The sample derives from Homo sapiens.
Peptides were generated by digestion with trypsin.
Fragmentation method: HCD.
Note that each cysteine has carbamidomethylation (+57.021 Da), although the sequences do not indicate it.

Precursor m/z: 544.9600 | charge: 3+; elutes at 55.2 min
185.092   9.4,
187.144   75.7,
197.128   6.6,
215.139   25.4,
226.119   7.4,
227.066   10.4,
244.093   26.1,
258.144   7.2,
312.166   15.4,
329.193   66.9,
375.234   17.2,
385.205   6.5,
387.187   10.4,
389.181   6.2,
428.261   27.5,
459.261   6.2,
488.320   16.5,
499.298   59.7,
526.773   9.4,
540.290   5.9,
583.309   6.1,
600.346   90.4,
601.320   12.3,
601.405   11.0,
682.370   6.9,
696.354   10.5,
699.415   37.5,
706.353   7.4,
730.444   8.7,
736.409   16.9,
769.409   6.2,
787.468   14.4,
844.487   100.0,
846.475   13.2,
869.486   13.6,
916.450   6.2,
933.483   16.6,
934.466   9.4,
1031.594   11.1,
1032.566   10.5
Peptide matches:
1. TLSGLEVSM[+15.9949]VTAVPGR (0.99)
Modified residues: oxidation on M9 | Calculated mass: 1631.8553 Da | Error: +1.8 ppm | Bonds covered: 8 of 15 | Protein: Glutathione reductase, mitochondrial (GSR, P00390) | Protein's organism: Homo sapiens | Order not shown by the fragments: T1-L2, S3-E6, S8-M9, P14-R16
Assigned peaks:
187.144 → a2+
197.128 → b2-H2O+
215.139 → b2+
258.144 → int(LSG)
312.166 → y3-NH3+
329.193 → y3+
387.187 → int(SGLE)
428.261 → y4+
499.298 → y5+
583.309 → b6-H2O+
600.346 → y6+
601.320 → b6+
699.415 → y7+
769.409 → b8-H2O+
869.486 → y9-CH4SO+
916.450 → b9-H2O+
933.483 → y9+